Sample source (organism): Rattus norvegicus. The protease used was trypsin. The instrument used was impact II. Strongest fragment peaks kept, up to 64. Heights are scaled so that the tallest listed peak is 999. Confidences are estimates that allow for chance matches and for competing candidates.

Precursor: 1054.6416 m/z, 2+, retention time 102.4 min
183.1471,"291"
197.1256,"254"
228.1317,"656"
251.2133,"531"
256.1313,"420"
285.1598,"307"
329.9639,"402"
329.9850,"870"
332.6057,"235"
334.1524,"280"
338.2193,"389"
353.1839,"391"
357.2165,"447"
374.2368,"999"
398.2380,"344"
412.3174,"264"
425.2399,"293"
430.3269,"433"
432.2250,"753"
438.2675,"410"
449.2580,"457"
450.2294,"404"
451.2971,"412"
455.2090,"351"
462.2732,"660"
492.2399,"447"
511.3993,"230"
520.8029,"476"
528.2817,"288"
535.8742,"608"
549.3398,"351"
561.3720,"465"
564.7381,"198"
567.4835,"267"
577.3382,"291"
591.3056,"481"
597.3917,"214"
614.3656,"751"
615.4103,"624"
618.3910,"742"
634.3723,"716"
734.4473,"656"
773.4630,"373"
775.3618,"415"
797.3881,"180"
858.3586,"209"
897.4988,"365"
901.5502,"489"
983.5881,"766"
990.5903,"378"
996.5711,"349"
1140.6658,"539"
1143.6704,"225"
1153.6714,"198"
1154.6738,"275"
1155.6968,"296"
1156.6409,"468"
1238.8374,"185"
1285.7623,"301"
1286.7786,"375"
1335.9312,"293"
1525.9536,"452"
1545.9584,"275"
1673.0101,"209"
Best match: LPPGPTPLPIIGNLLQLNLK (good)
Mods: none; Chemical formula: C100H170N24O25; Precursor error: -3.9 ppm; Matched intensity: 14%; Bond coverage: 5 of 19; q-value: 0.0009; Precursor neutral mass: 2107.269 Da; Order not fixed by the main ion series: L1-P5, P7-L8, P9-I10, I11-L17, N18-K20
Ions assigned:
183.1471: a2
357.2165: y3-NH3
374.2368: y3
462.2732: b5
773.4630: b8
983.5881: b10
1545.9584: y14